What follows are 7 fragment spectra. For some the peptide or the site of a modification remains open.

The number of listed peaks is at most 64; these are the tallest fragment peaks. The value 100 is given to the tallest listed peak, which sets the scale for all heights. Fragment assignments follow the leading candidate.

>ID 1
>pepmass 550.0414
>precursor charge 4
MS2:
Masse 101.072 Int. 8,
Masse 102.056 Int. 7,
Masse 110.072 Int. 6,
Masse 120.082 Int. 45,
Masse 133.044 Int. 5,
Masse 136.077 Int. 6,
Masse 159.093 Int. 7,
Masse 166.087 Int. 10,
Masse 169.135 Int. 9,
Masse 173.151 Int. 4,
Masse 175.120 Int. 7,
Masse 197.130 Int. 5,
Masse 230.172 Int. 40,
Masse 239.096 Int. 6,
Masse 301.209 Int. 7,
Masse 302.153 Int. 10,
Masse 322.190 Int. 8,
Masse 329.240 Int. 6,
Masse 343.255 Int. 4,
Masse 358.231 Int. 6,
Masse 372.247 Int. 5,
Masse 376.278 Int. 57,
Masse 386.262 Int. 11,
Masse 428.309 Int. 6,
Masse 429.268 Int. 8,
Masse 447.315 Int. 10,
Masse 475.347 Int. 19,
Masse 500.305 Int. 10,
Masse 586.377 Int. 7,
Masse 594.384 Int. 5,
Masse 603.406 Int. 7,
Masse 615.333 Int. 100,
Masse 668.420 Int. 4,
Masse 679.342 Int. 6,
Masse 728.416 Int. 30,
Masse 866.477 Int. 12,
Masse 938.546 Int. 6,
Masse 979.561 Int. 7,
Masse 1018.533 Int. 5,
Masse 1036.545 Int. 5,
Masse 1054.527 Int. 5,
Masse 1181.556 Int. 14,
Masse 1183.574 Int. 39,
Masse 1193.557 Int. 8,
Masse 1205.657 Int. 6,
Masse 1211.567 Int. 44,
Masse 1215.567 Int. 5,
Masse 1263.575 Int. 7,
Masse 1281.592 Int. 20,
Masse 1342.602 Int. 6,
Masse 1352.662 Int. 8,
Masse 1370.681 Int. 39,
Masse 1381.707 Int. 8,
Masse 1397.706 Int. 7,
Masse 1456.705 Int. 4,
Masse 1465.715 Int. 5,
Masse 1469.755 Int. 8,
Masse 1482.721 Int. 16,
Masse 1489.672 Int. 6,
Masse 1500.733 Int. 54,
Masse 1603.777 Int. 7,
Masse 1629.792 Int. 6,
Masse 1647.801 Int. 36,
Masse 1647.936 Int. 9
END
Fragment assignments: y1 376.278 | y2 475.347 | y3 603.406 | y10 1370.681 | y11 1469.755 | b1 301.209 | b2 372.247 | b3 429.268 | b4 500.305 | b5 615.333 | b6 728.416 | b11 1281.592 | b13 1465.715 | y3-NH3 586.377 | y10-H2O 1352.662 | imm Q 101.072 | imm E 102.056 | whole tag 230.172
Potential peptides:
  (+229.16)-AAGADIVGMEDLAEQVK(+229.16), carrying a sodium ion in place of a proton (+21.982 Da) at an undetermined site (0.90)

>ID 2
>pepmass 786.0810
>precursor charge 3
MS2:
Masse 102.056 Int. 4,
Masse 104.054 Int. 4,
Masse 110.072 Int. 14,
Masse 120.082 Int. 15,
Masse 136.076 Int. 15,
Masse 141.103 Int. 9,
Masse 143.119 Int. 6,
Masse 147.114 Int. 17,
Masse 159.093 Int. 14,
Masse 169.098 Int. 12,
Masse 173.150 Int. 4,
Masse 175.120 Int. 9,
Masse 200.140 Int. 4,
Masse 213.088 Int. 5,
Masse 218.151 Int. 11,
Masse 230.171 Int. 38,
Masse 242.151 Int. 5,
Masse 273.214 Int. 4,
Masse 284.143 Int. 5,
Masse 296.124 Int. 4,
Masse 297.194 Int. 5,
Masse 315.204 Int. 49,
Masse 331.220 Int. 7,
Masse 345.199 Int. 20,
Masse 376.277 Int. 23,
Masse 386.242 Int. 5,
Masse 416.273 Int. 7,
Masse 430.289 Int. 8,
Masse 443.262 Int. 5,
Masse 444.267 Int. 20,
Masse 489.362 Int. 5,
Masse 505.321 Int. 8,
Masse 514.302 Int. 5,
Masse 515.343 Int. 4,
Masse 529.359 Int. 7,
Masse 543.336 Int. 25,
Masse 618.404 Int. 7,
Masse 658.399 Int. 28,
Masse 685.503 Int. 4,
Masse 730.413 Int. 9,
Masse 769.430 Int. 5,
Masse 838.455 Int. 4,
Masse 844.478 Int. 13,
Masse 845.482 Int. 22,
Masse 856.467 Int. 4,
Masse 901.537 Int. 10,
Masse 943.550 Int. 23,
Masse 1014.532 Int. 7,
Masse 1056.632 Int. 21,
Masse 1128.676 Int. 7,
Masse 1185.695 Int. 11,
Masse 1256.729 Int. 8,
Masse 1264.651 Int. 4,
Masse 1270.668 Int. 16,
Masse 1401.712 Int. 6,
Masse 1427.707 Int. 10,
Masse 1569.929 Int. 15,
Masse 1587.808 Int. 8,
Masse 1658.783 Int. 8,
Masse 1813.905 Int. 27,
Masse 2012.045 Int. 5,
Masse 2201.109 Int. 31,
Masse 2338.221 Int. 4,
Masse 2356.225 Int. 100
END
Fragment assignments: no assignments
Potential peptides: no peptide assigned

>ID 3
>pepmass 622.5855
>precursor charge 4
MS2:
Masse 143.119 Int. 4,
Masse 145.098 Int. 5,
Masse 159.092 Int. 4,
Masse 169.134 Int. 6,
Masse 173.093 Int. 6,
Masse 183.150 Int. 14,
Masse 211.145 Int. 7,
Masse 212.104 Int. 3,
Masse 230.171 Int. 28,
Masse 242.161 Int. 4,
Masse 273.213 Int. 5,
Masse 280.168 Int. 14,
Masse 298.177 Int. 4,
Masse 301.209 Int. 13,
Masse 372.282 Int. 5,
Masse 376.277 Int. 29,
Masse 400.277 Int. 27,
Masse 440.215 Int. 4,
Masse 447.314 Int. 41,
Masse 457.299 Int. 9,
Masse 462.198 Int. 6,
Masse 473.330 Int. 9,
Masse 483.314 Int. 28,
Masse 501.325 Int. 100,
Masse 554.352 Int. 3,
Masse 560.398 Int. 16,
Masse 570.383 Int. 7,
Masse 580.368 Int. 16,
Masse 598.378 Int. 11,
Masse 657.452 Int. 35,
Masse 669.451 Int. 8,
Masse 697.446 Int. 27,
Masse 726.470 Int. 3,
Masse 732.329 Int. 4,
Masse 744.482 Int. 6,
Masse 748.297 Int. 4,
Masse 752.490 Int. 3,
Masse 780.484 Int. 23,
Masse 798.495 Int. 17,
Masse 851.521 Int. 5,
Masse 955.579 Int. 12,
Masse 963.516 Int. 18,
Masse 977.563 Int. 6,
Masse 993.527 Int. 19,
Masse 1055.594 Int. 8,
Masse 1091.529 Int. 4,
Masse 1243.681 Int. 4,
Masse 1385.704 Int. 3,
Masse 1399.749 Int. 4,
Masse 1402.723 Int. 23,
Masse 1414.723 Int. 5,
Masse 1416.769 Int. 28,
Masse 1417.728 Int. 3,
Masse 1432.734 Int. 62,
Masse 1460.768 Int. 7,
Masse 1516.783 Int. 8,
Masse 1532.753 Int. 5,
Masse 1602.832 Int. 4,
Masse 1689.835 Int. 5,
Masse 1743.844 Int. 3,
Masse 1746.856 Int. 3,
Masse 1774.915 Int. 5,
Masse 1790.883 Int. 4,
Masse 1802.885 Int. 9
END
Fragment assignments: y1 376.277 | y2 447.314 | y3 560.398 | y4 657.452 | y5 744.482 | y7 955.579 | y11 1432.734 | y14 1689.835 | y15 1790.883 | b1 301.209 | b2 400.277 | b3 501.325 | b4 598.378 | b5 697.446 | b6 798.495 | b9 1055.594 | b13 1532.753 | b15 1743.844 | y5-H2O 726.470 | y8-NH3 1091.529 | y11-H2O 1414.723 | b3-H2O 483.314 | b4-H2O 580.368 | b6-H2O 780.484 | b7-H2O 851.521 | a1 273.213 | a2 372.282 | a3 473.330 | a4 570.383 | a5 669.451 | internal-TA-CO 145.098 | internal-TA 173.093 | internal-PL-CO 183.150 | internal-PL 211.145 | internal-PN 212.104 | internal-VTP-H2O 280.168 | internal-VTP 298.177 | internal-DPLN 440.215 | whole tag 230.171
Potential peptides:
  (+229.16)-AVTPVTAADPLNDPNSPLAK(+229.16) plus a calcium ion in place of two protons (+37.947 Da), site not determined (0.90)

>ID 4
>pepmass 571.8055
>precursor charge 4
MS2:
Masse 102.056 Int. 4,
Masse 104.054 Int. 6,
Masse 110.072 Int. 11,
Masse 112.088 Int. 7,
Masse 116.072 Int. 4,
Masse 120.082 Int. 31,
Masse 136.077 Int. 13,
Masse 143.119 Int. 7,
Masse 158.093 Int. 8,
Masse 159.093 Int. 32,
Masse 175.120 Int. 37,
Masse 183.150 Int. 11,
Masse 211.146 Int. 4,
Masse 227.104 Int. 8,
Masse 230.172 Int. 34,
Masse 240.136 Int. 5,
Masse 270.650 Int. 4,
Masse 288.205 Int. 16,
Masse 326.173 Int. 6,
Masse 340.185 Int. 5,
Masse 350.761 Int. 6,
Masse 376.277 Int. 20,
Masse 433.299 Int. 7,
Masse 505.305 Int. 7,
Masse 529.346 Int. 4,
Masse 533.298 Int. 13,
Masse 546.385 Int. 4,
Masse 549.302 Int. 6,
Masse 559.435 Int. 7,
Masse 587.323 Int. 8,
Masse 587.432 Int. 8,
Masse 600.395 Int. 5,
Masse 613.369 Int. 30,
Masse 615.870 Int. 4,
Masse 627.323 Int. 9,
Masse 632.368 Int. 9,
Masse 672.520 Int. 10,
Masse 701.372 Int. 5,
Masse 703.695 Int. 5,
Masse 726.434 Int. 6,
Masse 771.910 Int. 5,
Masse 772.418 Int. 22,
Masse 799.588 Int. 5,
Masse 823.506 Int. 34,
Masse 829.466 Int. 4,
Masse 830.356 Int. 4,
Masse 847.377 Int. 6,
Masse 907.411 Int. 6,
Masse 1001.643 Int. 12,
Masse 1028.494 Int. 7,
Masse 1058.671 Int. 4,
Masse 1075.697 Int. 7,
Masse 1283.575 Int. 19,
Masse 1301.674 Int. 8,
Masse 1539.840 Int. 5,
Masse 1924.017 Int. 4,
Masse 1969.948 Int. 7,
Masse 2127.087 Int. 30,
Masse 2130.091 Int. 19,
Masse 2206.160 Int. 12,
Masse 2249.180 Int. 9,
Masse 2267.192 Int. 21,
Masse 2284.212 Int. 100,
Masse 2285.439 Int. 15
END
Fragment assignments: no assignments
Potential peptides: no peptide assigned

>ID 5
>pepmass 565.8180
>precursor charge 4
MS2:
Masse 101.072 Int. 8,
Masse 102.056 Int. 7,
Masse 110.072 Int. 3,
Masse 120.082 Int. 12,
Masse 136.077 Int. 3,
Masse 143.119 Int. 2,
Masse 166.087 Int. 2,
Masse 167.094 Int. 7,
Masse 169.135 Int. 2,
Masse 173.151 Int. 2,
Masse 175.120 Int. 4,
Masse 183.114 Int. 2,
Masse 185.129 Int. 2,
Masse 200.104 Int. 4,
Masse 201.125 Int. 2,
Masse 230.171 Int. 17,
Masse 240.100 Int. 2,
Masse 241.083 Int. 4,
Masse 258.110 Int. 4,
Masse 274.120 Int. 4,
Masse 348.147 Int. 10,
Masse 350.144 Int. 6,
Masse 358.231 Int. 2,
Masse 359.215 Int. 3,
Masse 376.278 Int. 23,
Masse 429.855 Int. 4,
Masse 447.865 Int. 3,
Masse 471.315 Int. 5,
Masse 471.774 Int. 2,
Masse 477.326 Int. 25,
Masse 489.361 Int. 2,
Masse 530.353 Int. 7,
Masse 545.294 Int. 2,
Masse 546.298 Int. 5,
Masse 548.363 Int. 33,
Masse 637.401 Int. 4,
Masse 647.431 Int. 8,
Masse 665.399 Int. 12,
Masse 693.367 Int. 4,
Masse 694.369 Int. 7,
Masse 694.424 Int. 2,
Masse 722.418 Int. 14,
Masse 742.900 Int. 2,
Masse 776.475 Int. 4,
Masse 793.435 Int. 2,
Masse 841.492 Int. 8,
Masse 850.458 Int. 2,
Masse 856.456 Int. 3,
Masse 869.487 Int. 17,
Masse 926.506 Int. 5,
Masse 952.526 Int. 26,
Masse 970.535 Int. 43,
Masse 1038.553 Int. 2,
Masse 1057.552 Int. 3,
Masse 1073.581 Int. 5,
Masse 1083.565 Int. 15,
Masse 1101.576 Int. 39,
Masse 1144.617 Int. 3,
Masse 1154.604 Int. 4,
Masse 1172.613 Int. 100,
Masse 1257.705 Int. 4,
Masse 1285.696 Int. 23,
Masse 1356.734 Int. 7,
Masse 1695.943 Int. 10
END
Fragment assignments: y1 376.278 | y2 477.326 | y3 548.363 | y4 647.431 | y5 776.475 | b2 358.231 | b3 471.315 | b4 665.399 | b5 722.418 | b6 869.487 | b7 970.535 | b8 1101.576 | b9 1172.613 | b10 1285.696 | b11 1356.734 | b12++ 742.900 | y3-H2O 530.353 | b7-H2O 952.526 | b8-H2O 1083.565 | b9-H2O 1154.604 | a4 637.401 | a5 694.424 | a6 841.492 | a8 1073.581 | a9 1144.617 | a10 1257.705 | internal-AL 185.129 | internal-AQ 200.104 | internal-QE-H2O 240.100 | internal-QE 258.110 | imm Q 101.072 | imm E 102.056 | imm H 110.072 | imm F 120.082 | whole tag 230.171
Potential peptides:
  (+229.16)-AGLH(+57.02)GFTMALAQEVATK(+229.16) (0.90)
Precursor mass error: -1.0 ppm

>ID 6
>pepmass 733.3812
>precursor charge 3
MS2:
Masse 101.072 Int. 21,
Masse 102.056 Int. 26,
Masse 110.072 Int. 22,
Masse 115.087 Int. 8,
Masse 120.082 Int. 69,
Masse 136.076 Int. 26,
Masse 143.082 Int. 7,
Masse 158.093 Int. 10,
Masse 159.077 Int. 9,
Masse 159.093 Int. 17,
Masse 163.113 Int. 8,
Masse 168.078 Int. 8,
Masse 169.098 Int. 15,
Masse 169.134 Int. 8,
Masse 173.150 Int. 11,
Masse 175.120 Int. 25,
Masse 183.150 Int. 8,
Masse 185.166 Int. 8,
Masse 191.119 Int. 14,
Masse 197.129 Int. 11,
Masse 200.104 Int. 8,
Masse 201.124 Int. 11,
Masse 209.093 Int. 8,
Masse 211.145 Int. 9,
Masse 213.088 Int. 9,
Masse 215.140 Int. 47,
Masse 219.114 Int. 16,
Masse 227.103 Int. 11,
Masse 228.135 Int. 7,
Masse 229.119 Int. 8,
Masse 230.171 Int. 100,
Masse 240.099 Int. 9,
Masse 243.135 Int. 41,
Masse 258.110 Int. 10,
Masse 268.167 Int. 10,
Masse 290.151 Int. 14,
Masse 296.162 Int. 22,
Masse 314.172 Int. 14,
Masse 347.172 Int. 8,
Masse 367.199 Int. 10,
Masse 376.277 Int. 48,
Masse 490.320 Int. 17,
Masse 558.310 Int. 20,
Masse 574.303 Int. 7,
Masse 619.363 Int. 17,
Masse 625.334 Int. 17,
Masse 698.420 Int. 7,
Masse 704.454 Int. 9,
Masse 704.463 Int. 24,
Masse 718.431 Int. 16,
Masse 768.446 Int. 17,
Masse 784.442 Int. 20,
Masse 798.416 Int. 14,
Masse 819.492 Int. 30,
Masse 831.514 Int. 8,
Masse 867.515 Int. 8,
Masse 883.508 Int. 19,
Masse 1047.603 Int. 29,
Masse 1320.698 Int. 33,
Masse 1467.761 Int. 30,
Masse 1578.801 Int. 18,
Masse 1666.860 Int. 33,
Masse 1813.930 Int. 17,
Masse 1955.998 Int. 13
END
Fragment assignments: y1 376.277 | y4 704.463 | y5 819.492 | y7 1047.603 | y9++ 625.334 | y10 1320.698 | y11 1467.761 | y12++ 798.416 | y13 1666.860 | y14 1813.930 | y16 1955.998 | b2 243.135 | b3 314.172 | y12-NH3 1578.801 | b3-H2O 296.162 | b4-H2O 367.199 | a1 102.056 | a2 215.140 | internal-AA-CO 115.087 | internal-AA 143.082 | internal-AS 159.077 | internal-AF-CO 191.119 | internal-AQ 200.104 | internal-DL-CO 201.124 | internal-AF 219.114 | internal-DL 229.119 | internal-AAF 290.151 | internal-FAQ 347.172 | imm Q 101.072 | imm F 120.082 | whole tag 230.171
Potential peptides:
  ELAAFAQFASDLDDATRK(+229.16) (0.99)
Precursor mass error: -0.0 ppm

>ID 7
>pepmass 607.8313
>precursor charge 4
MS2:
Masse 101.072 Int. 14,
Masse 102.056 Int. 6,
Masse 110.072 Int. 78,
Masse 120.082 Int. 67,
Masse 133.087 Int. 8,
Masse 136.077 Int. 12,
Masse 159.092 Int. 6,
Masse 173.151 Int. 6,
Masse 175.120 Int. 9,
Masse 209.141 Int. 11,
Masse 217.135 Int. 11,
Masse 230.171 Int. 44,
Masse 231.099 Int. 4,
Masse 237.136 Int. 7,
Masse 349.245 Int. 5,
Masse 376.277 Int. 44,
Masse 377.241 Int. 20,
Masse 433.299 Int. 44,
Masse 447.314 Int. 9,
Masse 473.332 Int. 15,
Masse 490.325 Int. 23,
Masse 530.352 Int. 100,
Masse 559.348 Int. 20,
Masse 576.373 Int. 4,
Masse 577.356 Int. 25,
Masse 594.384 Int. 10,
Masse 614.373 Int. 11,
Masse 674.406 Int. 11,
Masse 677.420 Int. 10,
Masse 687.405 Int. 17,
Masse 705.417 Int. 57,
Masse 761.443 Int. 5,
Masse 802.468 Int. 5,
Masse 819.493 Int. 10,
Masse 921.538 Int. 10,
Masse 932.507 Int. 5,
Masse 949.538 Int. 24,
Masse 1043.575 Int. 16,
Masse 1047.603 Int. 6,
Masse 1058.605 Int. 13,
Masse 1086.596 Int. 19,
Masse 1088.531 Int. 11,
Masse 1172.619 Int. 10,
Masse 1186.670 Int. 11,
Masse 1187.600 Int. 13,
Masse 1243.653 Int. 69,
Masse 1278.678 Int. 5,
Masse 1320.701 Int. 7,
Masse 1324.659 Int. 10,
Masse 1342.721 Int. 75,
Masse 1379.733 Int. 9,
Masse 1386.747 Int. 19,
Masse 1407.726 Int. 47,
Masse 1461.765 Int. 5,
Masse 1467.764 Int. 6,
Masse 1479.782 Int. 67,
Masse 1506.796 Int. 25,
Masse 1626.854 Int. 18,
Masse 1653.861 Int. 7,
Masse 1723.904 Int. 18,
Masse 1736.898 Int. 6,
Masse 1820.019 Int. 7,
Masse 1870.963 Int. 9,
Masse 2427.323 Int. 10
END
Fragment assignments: y1 376.277 | y2 433.299 | y3 530.352 | y5 674.406 | y9 1172.619 | y10 1243.653 | y11 1342.721 | y12 1479.782 | y13 1626.854 | y14 1723.904 | b1 377.241 | b2 490.325 | b3 577.356 | b4 705.417 | b5 802.468 | b6 949.538 | b7 1086.596 | b10 1407.726 | b11 1506.796 | b12 1653.861 | y12-H2O 1461.765 | b3-H2O 559.348 | b4-H2O 687.405 | b6-NH3 932.507 | b13-H2O 1736.898 | a1 349.245 | a4 677.420 | a6 921.538 | a7 1058.605 | a10 1379.733 | internal-HV-CO 209.141 | internal-HV 237.136 | imm Q 101.072 | imm H 110.072 | imm F 120.082 | whole tag 230.171
Potential peptides:
  (+229.16)-FLSQPFHVAEVFTGSPGK(+229.16) + a sodium ion in place of a proton (+21.982 Da) (site open) (0.90)

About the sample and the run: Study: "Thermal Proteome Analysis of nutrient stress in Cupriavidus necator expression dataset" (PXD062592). Sample organism: Cupriavidus necator H16. The proteins had been digested by trypsin. MS used: Q Exactive. The peak lists were processed by MaxQuant, which moves fragments of known charge to their 1+ m/z.